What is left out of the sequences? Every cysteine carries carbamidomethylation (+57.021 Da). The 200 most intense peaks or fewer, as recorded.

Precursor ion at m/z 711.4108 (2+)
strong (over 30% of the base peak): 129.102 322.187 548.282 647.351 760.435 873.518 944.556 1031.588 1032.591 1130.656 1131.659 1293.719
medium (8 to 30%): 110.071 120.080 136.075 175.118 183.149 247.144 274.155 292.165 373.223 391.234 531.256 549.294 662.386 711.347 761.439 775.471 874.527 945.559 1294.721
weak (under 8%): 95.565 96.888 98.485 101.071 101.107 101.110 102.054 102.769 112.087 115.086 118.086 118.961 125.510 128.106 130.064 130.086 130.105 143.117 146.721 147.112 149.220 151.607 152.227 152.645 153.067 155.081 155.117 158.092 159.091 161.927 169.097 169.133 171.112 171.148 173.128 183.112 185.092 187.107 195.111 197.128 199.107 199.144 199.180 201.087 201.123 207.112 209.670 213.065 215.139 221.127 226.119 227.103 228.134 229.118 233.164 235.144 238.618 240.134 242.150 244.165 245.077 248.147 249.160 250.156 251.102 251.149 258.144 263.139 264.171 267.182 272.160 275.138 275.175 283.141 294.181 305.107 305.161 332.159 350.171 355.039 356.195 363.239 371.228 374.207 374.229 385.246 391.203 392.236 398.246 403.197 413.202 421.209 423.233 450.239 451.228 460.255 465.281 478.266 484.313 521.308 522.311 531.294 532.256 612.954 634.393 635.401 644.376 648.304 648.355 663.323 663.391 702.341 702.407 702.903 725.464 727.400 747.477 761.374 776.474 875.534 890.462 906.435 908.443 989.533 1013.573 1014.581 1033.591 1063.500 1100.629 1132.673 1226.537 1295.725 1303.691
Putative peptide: KYVSALIVPEFR - 99%
Elemental formula: C68H108N16O17; Precursor error: -0.6 ppm; Explained intensity: 75%
Labelled peaks: y1 +R (175.12); y2 +F (322.19); y3 +E (451.23); y4 +P (548.28); y5 +V (647.35); y6 +I (760.44); y7 +L (873.52); y8 +A (944.56); y9 +S (1031.59); y10 +V (1130.66); y11 +Y (1293.72); b2 +KY (292.17); b3 +V (391.23); b4 +S (478.27); b6 +AL (662.39); b7 +I (775.47); b10 +VPE (1100.63); y1-NH3 (158.09); y2-NH3 (305.16); y4-NH3 (531.26); y9-H2O (1013.57); b2-H2O (274.16); b2-NH3 (275.14); b3-H2O (373.22); b3-NH3 (374.21); b4-H2O (460.26); b5-H2O (531.29); b6-H2O (644.38); a1 (101.11); a2 (264.17); a3 (363.24); a6 (634.39); a7 (747.48); parent-H2O²⁺ (702.41); parent-NH3²⁺ (702.90); internal VS-H2O (169.10); internal VP-CO (169.13); internal VS (187.11); internal VP (197.13); internal PE-CO (199.11); internal PE (227.10); internal YV-CO (235.14); internal VSA-H2O (240.13); internal VSA (258.14); internal YV (263.14); internal SAL (272.16); internal YVS-H2O (332.16); internal YVS (350.17); internal VSAL (371.23); internal SALI (385.25); internal YVSA (421.21); imm. E (102.05); imm. R-NH3 (112.09); imm. F (120.08); imm. Y (136.08); b3-H2O M+1 (374.23); b3 M+1 (392.24); y4-NH3 M+1 (532.26); a6 M+1 (635.40); y5 M+1 (648.36); b6 M+1 (663.39); y6 M+1 (761.44); b7 M+1 (776.47); y7 M+1 (874.53); y7 M+2 (875.53); y8 M+1 (945.56); y9-H2O M+1 (1014.58); y9 M+1 (1032.59); y9 M+2 (1033.59); y10 M+1 (1131.66); y11 M+1 (1294.72); y11 M+2 (1295.73)

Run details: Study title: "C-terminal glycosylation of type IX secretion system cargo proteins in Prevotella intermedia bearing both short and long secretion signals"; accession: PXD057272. The sample was sourced from Prevotella intermedia ATCC 25611 = DSM 20706. Digestion enzyme: trypsin. Run on Orbitrap Fusion Lumos.